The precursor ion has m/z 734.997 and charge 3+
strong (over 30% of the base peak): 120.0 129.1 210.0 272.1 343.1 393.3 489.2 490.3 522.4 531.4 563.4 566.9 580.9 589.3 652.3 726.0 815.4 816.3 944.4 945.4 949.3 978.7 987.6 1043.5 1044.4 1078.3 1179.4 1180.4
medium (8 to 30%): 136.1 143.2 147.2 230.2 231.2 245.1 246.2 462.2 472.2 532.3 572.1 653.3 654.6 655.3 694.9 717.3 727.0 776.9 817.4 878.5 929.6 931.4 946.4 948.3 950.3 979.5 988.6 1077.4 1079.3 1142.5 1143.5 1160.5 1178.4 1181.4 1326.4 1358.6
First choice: TKEEYGHSEVVEYYCNPR
Probability: 99%
Mods: none | Chemical formula: C96H139N25O33S | Bond coverage: 9 of 17 | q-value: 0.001 | Protein: Complement factor H (CFH, P08603) | Order not shown by the fragments: T1-K2, E3-H7, S8-E9, C15-N16, P17-R18
Peak identities: imm. Y 136.1; b2+ 230.2; y4++ or b4++ 245.1; y2+ 272.1; y4-NH3+ 472.2; y4+ 489.2; y8++ or b9-H2O++ 522.4; b9++ 531.4; y9++ or b10-H2O++ 572.1; b10++ 580.9; y5+ 652.3; y5+ isotope 653.3; b12++ 694.9; y13++ or b13++ 776.9; y6+ 815.4; y6+ isotope 816.3; y7+ 944.4; y7+ isotope 945.4; y16++ 987.6; y8+ 1043.5; y8+ isotope 1044.4; y9+ 1142.5; y9+ isotope 1143.5; b10+ 1160.5; y11+ 1358.6

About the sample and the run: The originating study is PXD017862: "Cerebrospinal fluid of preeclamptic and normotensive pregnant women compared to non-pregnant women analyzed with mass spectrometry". Biological source: Homo sapiens. Proteolysis: trypsin. Data were collected with HCD fragmentation on Orbitrap Fusion Lumos. MS2 resolution: low (0.5 m/z tolerance).